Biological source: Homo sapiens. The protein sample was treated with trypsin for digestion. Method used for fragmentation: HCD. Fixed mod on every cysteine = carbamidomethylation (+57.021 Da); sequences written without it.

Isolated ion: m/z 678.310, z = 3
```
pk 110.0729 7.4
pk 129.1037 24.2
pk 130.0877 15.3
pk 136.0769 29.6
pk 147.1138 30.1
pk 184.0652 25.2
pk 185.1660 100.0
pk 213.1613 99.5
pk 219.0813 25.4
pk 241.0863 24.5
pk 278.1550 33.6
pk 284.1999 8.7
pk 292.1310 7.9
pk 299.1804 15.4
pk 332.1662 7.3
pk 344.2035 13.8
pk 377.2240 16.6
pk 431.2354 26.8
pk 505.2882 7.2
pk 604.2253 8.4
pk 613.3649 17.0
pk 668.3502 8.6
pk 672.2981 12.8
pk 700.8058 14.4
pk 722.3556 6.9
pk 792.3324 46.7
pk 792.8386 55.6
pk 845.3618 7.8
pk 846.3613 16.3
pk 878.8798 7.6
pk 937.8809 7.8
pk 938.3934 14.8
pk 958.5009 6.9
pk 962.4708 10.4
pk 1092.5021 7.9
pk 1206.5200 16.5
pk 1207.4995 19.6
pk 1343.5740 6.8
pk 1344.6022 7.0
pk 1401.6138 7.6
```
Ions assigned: 110.0729 = immonium H; 129.1037 = y1-18; 130.0877 = y1-17; 136.0769 = immonium Y; 147.1138 = y1; 185.1660 = a2; 213.1613 = b2; 278.1550 = y2; 292.1310 = internal YQ; 377.2240 = y3; 505.2882 = y4; 668.3502 = y5; 672.2981 = y10(2+); 700.8058 = y11(2+); 1206.5200 = y9; 1343.5740 = y10
Candidate: VLM(ox)SWGHDEYMYQVMK
Est. probability: 50%
Competing matches: VLMSW(ox)GHDEYMYQVMK - 40%; VLMSWGHDEYM(ox)YQVMK - 10%
Taxon: Homo sapiens